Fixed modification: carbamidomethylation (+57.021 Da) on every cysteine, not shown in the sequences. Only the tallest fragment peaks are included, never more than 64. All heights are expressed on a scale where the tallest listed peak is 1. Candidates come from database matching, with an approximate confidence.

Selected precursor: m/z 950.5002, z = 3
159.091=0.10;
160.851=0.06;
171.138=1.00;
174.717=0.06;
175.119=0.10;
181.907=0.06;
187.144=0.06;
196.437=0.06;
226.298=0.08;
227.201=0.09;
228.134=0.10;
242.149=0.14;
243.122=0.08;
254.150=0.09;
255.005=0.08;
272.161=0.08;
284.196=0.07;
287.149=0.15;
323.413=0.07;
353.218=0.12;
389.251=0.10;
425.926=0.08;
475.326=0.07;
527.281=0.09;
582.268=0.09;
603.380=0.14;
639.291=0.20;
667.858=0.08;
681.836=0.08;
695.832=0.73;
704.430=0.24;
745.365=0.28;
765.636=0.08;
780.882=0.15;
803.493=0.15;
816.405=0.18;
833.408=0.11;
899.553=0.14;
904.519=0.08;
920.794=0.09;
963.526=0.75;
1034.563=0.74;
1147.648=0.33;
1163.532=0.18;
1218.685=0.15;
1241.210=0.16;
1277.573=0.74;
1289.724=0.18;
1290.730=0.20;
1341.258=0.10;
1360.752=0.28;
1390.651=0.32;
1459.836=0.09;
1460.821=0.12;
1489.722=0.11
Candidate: [Gln->pyro-Glu]-QLLETHQSNENIVAAALACVTTLTLR
Confidence: 99%
Mods: cyclisation to pyroglutamate on the N-terminus; Chemical formula: C122H205N35O41S; Calculated mass: 2848.4753 Da; Mass error: +1.2 ppm; Explained intensity: 67%; Backbone bonds with an ion: 15 of 25; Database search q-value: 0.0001; From protein: Armadillo repeat-containing protein 6 homolog (CG5721, Q7K486); Protein positions: 337-362; Protein's organism: Drosophila melanogaster; Order taken from the database: Q1-Q7, S8-E10, T22-L23, T24-L25
Fragment assignments: y1+ = 175.119, int NI = 228.134, int VAA = 242.149, int IVA = 284.196, y3+ = 389.251, b10++ = 582.268, y5+ = 603.380, b11++ = 639.291, b12++ = 695.832, y6+ = 704.430, b13++ = 745.365, b14++ = 780.882, y7+ = 803.493, b15++ = 816.405, b7+ = 833.408, y8+ = 963.526, y9+ = 1034.563, y10+ = 1147.648, b10+ = 1163.532, y11+ = 1218.685, b11+ = 1277.573, y12+ = 1289.724, y12+ iso1 = 1290.730, y13+ = 1360.752, b12+ = 1390.651, y14+ = 1459.836, b13+ = 1489.722

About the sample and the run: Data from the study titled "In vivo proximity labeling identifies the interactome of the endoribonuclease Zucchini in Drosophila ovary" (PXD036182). Species: Drosophila melanogaster. Peptides were produced with trypsin as the protease. Instrument = Orbitrap Eclipse; fragmentation = HCD.